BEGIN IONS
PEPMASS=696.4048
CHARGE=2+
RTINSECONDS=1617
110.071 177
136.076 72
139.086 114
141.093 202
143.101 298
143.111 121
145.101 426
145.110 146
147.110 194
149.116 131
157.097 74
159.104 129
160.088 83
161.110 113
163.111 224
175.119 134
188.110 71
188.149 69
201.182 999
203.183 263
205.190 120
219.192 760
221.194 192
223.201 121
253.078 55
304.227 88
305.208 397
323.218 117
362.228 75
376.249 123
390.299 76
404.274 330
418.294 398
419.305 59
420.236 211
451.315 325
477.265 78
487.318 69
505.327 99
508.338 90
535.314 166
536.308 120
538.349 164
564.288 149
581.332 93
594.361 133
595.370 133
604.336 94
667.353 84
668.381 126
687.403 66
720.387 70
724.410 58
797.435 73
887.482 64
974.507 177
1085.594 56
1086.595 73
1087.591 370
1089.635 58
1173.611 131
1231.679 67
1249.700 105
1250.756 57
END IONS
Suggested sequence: (itraq8)-LSYESGK(itraq8) (very strong)
Molecular formula: C48[13C]14H102N14[15N]2O19 | Bond coverage: 6 of 6 | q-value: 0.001 | Order taken from the database: none
Interpreted peaks:
- 136.076: imm. Y
- 390.299: a1
- 418.294: b1
- 451.315: y1
- 487.318: b2-H2O
- 505.327: b2
- 508.338: y2
- 595.370: y3
- 668.381: b3
- 687.403: precursor-H2O²⁺
- 724.410: y4
- 797.435: b4
- 887.482: y5
- 974.507: y6

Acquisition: Material from Penaeus vannamei was analysed. Proteins were digested with trypsin. Instrument = Q Exactive HF.